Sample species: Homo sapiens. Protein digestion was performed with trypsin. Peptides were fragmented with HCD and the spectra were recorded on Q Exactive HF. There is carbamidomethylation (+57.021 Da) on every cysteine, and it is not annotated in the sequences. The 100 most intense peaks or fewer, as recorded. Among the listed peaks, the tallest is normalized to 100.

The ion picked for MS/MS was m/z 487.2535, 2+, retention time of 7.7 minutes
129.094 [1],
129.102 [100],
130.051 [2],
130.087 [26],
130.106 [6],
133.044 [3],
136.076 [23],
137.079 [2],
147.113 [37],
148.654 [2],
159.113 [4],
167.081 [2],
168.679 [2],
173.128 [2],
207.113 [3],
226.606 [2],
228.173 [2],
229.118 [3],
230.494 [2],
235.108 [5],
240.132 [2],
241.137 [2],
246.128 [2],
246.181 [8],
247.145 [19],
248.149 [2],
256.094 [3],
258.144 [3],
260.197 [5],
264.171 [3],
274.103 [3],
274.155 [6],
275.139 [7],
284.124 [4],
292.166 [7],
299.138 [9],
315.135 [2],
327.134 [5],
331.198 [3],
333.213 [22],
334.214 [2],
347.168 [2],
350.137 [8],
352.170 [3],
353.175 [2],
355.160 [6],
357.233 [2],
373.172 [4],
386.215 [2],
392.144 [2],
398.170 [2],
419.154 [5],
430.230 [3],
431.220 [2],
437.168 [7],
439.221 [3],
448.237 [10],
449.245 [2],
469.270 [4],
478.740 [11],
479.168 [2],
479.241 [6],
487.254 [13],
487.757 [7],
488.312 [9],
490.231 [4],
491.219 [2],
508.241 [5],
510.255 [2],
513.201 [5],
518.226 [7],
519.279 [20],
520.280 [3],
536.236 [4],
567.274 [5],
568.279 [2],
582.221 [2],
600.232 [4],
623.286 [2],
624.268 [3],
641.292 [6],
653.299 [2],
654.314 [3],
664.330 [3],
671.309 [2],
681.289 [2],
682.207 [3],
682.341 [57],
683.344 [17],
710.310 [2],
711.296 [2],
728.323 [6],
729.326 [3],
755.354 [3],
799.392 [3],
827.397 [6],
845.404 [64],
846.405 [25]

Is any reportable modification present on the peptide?
Negative.

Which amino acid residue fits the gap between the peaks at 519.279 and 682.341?
Spacing 163.062 -> tyrosine (Y), residue mass 163.063.

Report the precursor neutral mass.
Applying (m/z − 1.00728) × 2 yields 972.492 Da.

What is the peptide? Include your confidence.
KYYADSVK, probability 99%

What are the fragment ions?
129.10 → y1-H2O
130.09 → y1-NH3
130.11 → y1-H2O 13C
136.08 → Imm-Y
137.08 → Imm-Y 13C
147.11 → y1
207.11 → YA-CO internal
228.17 → y2-H2O
235.11 → YA internal
246.18 → y2
256.09 → ADS-H2O internal
264.17 → a2
274.10 → ADS internal
274.16 → b2-H2O
275.14 → b2-NH3
292.17 → b2
299.14 → YY-CO internal
327.13 → YY internal
333.21 → y3
334.21 → y3 13C
350.14 → YAD internal
373.17 → ADSV internal
398.17 → YYA internal
430.23 → y4-H2O
437.17 → YADS internal
448.24 → y4
478.74 → prec-NH3(2+)
479.24 → prec-NH3(2+) 13C
487.25 → prec(2+)
487.76 → prec(2+) 13C
513.20 → YYAD internal
519.28 → y5
520.28 → y5 13C
623.29 → b5-H2O
624.27 → b5-NH3
641.29 → b5
664.33 → y6-H2O
682.34 → y6
683.34 → y6 13C
710.31 → b6-H2O
711.30 → b6-NH3
728.32 → b6
729.33 → b6 13C
827.40 → b7
845.40 → y7
846.41 → y7 13C

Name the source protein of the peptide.
Immunoglobulin heavy variable 3-30-5 (IGHV3-30-5, P0DP03), residues 77 to 84 (shared; other genes: 2).

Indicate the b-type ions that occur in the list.
b2, b5, b6 and b7.

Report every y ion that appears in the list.
y1, y2, y3, y4, y5, y6 and y7.

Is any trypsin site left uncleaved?
Number missed: 1, directly after K1.